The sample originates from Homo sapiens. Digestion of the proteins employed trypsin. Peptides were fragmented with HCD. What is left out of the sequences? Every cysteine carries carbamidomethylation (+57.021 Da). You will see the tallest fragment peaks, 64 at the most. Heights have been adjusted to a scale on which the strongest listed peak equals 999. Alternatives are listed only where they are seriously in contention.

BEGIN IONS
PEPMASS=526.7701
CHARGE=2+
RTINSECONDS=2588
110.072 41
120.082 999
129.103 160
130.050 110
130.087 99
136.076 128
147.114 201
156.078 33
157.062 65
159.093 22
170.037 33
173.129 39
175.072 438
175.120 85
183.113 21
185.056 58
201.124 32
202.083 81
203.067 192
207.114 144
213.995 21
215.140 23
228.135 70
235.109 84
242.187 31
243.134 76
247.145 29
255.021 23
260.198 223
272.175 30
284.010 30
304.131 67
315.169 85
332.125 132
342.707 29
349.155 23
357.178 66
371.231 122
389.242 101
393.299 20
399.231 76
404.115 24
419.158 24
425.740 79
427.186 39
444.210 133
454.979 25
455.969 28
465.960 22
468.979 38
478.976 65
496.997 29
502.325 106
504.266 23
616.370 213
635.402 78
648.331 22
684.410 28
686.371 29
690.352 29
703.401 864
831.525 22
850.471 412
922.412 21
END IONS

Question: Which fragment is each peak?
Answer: y1 +K at 147.114 | y2 +L at 260.198 | y3 +E at 389.242 | y4 +L at 502.325 | y5 +N at 616.370 | y6 +S at 703.401 | y7 +F at 850.471 | y7++ at 425.740 | b2 +DS at 203.067 | y1-H2O at 129.103 | y1-NH3 at 130.087 | y2-H2O at 242.187 | y3-H2O at 371.231 | y6-NH3 at 686.371 | b2-H2O at 185.056 | b3-H2O at 332.125 | b4-H2O at 419.158 | a2 at 175.072 | internal-SN at 202.083 | internal-SF-CO at 207.114 | internal-LE-CO at 215.140 | internal-NL at 228.135 | internal-SF at 235.109 | internal-LE at 243.134 | internal-SNL at 315.169 | internal-FSN at 349.155 | internal-NLE at 357.178 | internal-SNLE at 444.210 | imm. F at 120.082

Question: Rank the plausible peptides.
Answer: DSFSNLELK
Confidence in the match: 0.99
Competing matches: none in contention

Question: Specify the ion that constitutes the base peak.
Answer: Ion imm. F is the peak at m/z 120.082: the immonium ion of phenylalanine.

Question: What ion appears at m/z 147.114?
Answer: Ion y1 is the peak at m/z 147.114: the last residue (K), charge 1+.